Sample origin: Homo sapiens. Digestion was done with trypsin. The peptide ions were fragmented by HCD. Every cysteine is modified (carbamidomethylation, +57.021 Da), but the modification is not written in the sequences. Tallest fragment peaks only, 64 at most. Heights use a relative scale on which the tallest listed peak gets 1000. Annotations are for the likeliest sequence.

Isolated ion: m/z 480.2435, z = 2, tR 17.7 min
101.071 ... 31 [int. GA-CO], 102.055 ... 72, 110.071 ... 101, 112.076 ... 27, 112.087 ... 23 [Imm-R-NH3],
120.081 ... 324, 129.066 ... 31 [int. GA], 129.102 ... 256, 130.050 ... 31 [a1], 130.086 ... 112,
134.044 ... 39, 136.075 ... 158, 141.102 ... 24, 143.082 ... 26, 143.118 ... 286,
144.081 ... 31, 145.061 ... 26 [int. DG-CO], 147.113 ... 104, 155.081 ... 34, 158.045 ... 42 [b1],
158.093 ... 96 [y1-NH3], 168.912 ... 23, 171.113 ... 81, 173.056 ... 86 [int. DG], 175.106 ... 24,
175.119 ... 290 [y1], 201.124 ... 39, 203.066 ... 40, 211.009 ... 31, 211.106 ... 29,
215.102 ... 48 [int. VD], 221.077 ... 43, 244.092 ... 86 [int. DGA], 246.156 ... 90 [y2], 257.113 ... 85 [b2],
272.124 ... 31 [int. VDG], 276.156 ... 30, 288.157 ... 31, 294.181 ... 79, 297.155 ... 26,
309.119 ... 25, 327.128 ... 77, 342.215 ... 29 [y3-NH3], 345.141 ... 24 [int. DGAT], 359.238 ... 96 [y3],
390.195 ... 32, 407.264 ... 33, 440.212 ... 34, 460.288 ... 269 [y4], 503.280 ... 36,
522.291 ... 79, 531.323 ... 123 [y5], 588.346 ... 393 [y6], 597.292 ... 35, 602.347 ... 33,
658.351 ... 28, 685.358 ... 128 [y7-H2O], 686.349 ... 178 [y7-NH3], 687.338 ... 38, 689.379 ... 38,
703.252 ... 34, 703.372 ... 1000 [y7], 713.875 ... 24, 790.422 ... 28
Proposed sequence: (ac)-DVDGATLAR
Chance of being right: 99%
Precursor error: +0.5 ppm
Cleavages seen: 8 of 8
Protein: Alpha-internexin (INA, Q16352)
Order not fixed by the main ion series: none